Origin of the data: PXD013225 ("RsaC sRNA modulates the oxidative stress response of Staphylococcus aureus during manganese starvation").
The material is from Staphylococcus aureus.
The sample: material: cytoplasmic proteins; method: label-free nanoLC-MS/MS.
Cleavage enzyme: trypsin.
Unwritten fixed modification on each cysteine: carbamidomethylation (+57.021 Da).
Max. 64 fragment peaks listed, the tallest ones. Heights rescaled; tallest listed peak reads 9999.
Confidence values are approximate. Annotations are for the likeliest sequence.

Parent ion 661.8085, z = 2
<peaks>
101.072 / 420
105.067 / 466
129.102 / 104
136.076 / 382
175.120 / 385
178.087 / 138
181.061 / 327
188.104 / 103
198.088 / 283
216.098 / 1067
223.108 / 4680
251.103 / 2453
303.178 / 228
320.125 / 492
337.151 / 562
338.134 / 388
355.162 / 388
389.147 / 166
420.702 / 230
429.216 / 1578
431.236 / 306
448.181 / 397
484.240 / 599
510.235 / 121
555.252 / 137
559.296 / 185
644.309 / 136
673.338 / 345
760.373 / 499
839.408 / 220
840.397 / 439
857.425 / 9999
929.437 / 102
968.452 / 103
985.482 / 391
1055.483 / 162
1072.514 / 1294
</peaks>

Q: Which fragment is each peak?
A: 175.120 = y1 +R; 303.178 = y2 +Q; 431.236 = y3 +Q; 559.296 = y4 +Q; 673.338 = y5 +N; 760.373 = y6 +S; 857.425 = y7 +P; 429.216 = y7^2+; 985.482 = y8 +Q; 1072.514 = y9 +S; 251.103 = b2 +SY; 338.134 = b3 +S; 839.408 = y7-H2O; 840.397 = y7-NH3; 420.702 = y7-NH3^2+; 968.452 = y8-NH3; 484.240 = y8-H2O^2+; 1055.483 = y9-NH3; 320.125 = b3-H2O; 448.181 = b4-H2O; 223.108 = a2; 188.104 = internal-SQ-CO; 198.088 = internal-SQ-H2O; 216.098 = internal-SQ; 555.252 = internal-PSNQQ; 101.072 = immonium Q; 136.076 = immonium Y

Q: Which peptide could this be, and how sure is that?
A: SYSQPSNQQQR (confidence 99%)

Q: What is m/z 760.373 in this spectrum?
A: That's y6 at m/z 760.373, in other words the last 6 residues (SNQQQR), charge 1+.

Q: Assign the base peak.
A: It is y7 at m/z 857.425: the last 7 residues (PSNQQQR), charge 1+.

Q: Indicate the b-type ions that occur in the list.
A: b2 and b3.